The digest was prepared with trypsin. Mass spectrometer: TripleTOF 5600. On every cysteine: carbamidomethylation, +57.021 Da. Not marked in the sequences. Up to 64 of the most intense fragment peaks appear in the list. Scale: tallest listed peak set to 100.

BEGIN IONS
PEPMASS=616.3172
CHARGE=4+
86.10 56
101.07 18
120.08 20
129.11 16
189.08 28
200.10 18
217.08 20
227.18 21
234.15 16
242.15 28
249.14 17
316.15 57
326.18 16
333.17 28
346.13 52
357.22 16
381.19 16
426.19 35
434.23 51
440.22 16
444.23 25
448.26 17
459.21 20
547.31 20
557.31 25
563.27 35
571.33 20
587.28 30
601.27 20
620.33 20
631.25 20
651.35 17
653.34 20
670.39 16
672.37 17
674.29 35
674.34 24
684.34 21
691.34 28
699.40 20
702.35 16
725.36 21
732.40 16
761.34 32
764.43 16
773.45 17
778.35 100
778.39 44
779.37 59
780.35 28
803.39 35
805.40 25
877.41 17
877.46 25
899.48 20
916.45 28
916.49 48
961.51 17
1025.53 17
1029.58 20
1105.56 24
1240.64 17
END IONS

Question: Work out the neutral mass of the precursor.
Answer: 2461.240 Da, the result of (m/z minus 1.00728) times 4.

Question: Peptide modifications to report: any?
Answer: No, none to report.

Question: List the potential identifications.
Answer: SEEIKDTILQTVDLVSQETGEK 0.99

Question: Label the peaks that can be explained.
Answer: L/I immonium at 86.10, Q immonium at 101.07, a2 at 189.08, b2 at 217.08, internal-LQ at 242.15, y3-NH3 at 316.15, y3 at 333.17, b3 at 346.13, y4 at 434.23, b4 at 459.21, y5 at 563.27, y12^2+ at 653.34, y6-NH3 at 674.29, y6 at 691.34, y7-NH3 at 761.34, y7 at 778.35, b7 at 803.39, y8 at 877.41, b16-H2O^2+ at 877.46, b8 at 916.45, y10 at 1105.56, b11-H2O at 1240.64

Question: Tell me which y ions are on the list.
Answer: y3, y4, y5, y6, y7, y8, y10 and y12.

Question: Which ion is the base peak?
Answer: mz=778.35; ion=y7; description=the last 7 residues (SQETGEK), charge 1+

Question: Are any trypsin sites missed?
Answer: 1, namely after K5.